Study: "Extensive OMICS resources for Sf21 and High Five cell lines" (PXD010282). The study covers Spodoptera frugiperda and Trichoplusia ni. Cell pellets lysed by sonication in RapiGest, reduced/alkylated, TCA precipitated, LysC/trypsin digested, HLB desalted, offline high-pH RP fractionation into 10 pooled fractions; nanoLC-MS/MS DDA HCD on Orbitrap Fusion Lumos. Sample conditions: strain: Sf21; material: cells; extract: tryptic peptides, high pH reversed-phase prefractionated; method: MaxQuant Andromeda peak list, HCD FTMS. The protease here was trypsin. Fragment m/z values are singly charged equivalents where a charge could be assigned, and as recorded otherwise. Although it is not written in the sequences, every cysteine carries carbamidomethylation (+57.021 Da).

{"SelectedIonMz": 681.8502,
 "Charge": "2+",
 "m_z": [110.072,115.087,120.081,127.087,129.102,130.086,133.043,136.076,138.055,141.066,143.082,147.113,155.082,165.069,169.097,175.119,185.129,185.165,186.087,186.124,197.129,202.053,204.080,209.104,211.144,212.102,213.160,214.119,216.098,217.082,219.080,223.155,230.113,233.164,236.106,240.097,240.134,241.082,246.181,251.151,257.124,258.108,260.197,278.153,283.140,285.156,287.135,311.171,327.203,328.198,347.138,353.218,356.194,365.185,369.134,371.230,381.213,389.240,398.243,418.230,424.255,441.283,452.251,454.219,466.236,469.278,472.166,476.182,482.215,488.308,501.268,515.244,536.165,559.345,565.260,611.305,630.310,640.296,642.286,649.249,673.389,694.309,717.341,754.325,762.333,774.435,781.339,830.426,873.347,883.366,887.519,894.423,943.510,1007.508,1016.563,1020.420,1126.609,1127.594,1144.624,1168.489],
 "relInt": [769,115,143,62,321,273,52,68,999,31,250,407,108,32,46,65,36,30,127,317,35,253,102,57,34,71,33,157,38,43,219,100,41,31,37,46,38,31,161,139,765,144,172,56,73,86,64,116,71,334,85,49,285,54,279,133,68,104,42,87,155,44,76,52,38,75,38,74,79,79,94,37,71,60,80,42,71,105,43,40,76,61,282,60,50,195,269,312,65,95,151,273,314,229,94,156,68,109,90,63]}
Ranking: {"AM(+15.99)QEITNAVELK": "50%", "AM(+15.99)QEITNAVEIK": "50%"}
Precursor neutral mass: 1361.686 Da
Peak annotations (best match): y1 147.113, y2 260.197, y3 389.240, y4 488.308, y5 559.345, y6 673.389, y7 774.435, y8 887.519, y9 1016.563, y10 1144.624, b2 219.080, b3 347.138, b4 476.182, y1-H2O 129.102, y1-NH3 130.086, y3-H2O 371.230, y10-H2O 1126.609, y10-NH3 1127.594, b2-CH4SO 155.082, b3-CH4SO 283.140, internal-NAV 285.156, internal-TNA 287.135